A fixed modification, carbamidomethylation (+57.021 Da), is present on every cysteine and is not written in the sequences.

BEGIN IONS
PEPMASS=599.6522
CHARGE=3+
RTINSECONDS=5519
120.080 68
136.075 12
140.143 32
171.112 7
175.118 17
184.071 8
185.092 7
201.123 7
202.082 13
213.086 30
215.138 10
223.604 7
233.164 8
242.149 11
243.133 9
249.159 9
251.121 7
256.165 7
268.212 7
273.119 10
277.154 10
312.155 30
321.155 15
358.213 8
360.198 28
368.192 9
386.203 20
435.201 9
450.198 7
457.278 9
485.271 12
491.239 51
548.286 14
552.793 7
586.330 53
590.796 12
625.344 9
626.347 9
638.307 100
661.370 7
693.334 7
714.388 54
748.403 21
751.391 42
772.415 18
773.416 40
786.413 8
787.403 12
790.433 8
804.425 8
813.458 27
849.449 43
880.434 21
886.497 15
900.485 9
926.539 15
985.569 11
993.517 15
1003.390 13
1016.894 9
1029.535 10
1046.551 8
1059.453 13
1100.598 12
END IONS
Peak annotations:
- 175.12: y1 +R
- 360.20: y3 +AN
- 491.24: y4 +M
- 638.31: y5 +F
- 751.39: y6 +I
- 880.43: y7 +E
- 993.52: y8 +L
- 277.15: b2 +YL
- 804.43: b7
- 1046.55: b9 +LE
- 786.41: b7-H2O
- 787.40: b7-NH3
- 900.49: b8-NH3
- 249.16: a2
- 120.08: Imm-F
- 136.08: Imm-Y
Assignment: YLLQNTALEIFMANR
Match probability: 99%
Formula: C81H129N21O23S | Calculated mass: 1795.9291 Da | Backbone bonds with an ion: 8 of 14 | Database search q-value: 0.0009 | Source protein: Lipopolysaccharide-responsive and beige-like anchor protein (LRBA, P50851) | Protein positions: 2146-2160 | Measured neutral mass: 1795.935 Da | Residues the ladder does not order: Y1-L2, L3-A7, A13-N14

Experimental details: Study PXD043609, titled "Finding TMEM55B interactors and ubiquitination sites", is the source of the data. Source species: Homo sapiens. Experimental condition: strain: U2OS; material: cells; genotype: overexpression of TMEM55B-GFP; extract: GFP immunoprecipitation, gel bands. Digest: trypsin. Instrument used: Orbitrap Fusion Lumos. Fragmentation used: HCD.